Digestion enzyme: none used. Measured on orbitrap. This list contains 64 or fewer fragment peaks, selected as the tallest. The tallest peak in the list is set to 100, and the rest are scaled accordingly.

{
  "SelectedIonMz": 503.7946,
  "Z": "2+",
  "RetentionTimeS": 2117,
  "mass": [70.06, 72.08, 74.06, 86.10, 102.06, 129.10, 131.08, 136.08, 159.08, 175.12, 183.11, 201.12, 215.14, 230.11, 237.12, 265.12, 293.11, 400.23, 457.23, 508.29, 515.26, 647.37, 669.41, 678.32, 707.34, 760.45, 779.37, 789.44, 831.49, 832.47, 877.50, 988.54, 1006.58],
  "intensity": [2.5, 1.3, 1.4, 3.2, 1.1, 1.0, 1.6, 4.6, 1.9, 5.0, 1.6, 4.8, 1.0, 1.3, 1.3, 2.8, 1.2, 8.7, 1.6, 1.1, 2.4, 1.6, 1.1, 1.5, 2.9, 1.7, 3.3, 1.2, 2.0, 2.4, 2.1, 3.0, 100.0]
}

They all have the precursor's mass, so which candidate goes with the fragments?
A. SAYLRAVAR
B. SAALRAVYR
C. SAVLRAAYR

The peptide is SAALRAVYR (B). b and y ions that find a matching peak: 3 for A, 6 for B and 4 for C.

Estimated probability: 99%
Peak labels: imm(V) (72.08); imm(L/I) (86.10); a2+ (131.08); imm(Y) (136.08); b2+ (159.08); y1+ (175.12); b3+ (230.11); y4+ (508.29); y5-NH3+ (647.37); b7+ (669.41); y6-NH3+ (760.45); y7-NH3+ (831.49); b8+ (832.47)